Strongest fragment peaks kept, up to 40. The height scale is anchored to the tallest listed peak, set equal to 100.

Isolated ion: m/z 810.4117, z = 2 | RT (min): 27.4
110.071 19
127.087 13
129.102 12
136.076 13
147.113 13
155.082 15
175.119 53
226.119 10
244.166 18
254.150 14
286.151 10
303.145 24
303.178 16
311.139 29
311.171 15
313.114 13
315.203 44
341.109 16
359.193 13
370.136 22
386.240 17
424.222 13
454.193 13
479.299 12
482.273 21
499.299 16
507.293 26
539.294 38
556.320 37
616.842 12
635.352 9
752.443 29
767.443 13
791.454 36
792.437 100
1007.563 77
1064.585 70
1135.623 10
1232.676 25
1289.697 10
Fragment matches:
- 175.119: y1 +R
- 303.178: y3 +GA
- 499.299: y5 +PV
- 556.320: y6 +G
- 752.443: y8 +PV
- 1007.563: y11 +PTG
- 1064.585: y12 +G
- 1135.623: y13 +A
- 1232.676: y14 +P
- 616.842: y14^2
- 1289.697: y15 +G
- 286.151: y3-17
- 482.273: y5-17
- 539.294: y6-17
- 792.437: y9-17
- 313.114: b3-18
- 370.136: b4-18
- 127.087: internal GP-28
- 155.082: internal GP
- 226.119: internal GPA
- 254.150: internal GPV
- 311.171: internal GPVG
- 424.222: internal PAGPT
- 507.293: internal PVGPVG
Possible identities:
1. [Carbamyl]-GETGPAGPTGPVGPVGAR (very high)
Modified residues: carbamylation on the N-terminus
Intensity explained: 69%
Neutral mass: 1618.809 Da

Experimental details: The sample comes from Homo sapiens. Recorded for this sample: clinical group: histologically normal; time: adult; material: lung; extract: basic reversed-phase peptide fractionation; method: basic reversed-phase fractionation, LTQ Orbitrap Velos; fraction: 16. The fragmentation method was HCD.